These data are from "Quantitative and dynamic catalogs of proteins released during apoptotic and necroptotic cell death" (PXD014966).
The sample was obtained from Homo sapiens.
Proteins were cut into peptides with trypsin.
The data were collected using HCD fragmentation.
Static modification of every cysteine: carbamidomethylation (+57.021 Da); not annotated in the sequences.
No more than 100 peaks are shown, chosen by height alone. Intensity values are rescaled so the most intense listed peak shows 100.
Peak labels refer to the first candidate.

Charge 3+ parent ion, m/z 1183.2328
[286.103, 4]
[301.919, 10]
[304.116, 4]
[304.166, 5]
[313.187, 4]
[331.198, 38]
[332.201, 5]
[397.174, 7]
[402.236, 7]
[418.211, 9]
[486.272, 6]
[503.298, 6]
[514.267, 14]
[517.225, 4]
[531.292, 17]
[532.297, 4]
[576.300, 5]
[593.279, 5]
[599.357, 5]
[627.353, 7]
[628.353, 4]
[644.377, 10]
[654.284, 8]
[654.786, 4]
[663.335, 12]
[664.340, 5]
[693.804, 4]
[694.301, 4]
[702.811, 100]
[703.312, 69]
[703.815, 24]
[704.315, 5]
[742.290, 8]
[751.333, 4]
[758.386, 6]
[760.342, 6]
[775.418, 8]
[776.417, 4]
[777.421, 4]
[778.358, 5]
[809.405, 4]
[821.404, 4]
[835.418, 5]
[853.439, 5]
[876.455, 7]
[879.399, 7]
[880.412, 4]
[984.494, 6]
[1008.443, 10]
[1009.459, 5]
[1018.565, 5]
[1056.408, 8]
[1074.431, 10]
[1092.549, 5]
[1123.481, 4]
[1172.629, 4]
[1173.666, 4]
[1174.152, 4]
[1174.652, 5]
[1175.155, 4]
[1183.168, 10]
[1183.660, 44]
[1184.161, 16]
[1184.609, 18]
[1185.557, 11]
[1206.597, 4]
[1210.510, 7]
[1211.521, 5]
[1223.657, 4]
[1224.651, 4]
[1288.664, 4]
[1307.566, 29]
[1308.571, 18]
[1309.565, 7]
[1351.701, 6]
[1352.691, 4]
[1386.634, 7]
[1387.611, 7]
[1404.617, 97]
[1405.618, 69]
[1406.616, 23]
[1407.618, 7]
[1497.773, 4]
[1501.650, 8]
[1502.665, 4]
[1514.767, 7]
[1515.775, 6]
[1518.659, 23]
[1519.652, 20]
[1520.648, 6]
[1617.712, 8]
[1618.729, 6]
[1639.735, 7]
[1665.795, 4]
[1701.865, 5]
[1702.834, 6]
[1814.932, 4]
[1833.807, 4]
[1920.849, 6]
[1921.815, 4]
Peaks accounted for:
331.198	y3
402.236	y4
576.300	y6
663.335	y7
778.358	y8
879.399	y9
1008.443	y10
1123.481	y11
1210.510	y12
1307.566	y13
654.284	y13 2+
1404.617	y14
702.811	y14 2+
1518.659	y15
1617.712	y16
1833.807	y18
1920.849	y19
304.166	b3
418.211	b4
531.292	b5
644.377	b6
775.418	b7
876.455	b8
1223.657	b11
1351.701	b12
1514.767	b13
313.187	y3-H2O
760.342	y8-H2O
1387.611	y14-NH3
693.804	y14-H2O 2+
694.301	y14-NH3 2+
1501.650	y15-NH3
751.333	y15-NH3 2+
514.267	b5-NH3
627.353	b6-NH3
758.386	b7-NH3
1092.549	b10-H2O
1497.773	b13-NH3
503.298	a5
286.103	int(SSE-H2O)
304.116	int(SSE)
397.174	int(PPSD)
332.201	y3 M+1
532.297	b5 M+1
628.353	b6-NH3 M+1
654.786	y13 2+ M+1
664.340	y7 M+1
703.312	y14 2+ M+1
703.815	y14 2+ M+2
704.315	y14 2+ M+3
776.417	b7 M+1
1211.521	y12 M+1
1224.651	b11 M+1
1308.571	y13 M+1
1309.565	y13 M+2
1405.618	y14 M+1
1406.616	y14 M+2
1407.618	y14 M+3
1502.665	y15-NH3 M+1
1515.775	b13 M+1
1519.652	y15 M+1
1520.648	y15 M+2
1618.729	y16 M+1
Peptide call: GFVNILMTSFLQYISSEVNPPSDETDSSSAPSK, probability 0.99
PTMs: none; Elemental formula: C155H239N37O56S; Mass error: +1.5 ppm; Explained intensity: 76%; Bonds covered: 24 of 32; Protein match: Eukaryotic translation initiation factor 4 gamma 2 (EIF4G2, P78344); Stretches of unproven order: G1-V3, S9-L11, S16-E17, P31-K33